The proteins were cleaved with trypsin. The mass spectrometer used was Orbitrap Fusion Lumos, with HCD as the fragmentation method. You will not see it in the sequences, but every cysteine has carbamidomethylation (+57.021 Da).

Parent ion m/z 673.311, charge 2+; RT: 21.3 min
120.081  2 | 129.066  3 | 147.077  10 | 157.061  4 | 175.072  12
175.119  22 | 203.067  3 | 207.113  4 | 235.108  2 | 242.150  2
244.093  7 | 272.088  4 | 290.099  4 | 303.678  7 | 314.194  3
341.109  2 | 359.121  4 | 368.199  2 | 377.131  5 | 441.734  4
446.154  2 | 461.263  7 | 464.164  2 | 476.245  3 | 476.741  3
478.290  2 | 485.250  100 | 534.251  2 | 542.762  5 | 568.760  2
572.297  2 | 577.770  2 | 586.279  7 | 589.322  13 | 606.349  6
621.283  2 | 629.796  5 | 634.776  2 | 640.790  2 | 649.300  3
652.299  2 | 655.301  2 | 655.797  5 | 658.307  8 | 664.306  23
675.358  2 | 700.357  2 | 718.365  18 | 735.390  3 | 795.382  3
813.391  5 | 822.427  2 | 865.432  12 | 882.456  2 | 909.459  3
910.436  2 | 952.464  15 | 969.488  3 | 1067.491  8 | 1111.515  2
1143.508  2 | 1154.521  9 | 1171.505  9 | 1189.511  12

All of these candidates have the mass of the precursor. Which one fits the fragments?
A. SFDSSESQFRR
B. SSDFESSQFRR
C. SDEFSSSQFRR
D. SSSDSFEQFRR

D = SSSDSFEQFRR. Tally of matched b and y ions: 9 for A, 9 for B, 6 for C and 16 for D.

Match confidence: confident
Peak assignments: 485.250 = y7++; 664.306 = precursor-H2O++; 175.119 = y1; 718.365 = y5-NH3; 952.464 = y7-NH3; 589.322 = y4-NH3; 865.432 = y6-NH3; 175.072 = b2; 147.077 = a2; 1171.505 = b10; 1154.521 = y9-NH3; 1067.491 = y8-NH3; 586.279 = y9++; 461.263 = y3-NH3; 244.093 = b3-H2O; 606.349 = y4; 629.796 = y10++; 377.131 = b4; 542.762 = y8++; 290.099 = int(SSD); 207.113 = int(SF-CO); 441.734 = y6++; 359.121 = b4-H2O; 272.088 = int(SSD-H2O); 157.061 = b2-H2O; 314.194 = y2-NH3; 203.067 = int(SD); 476.245 = y7-H2O++; 969.488 = y7; 476.741 = y7-NH3++; 735.390 = y5; 235.108 = int(SF); 464.164 = b5; 1143.508 = a10; 120.081 = immonium F; 882.456 = y6; 446.154 = b5-H2O; 368.199 = y5++; 534.251 = y8-NH3++; 577.770 = y9-NH3++; 621.283 = y10-NH3++; 478.290 = y3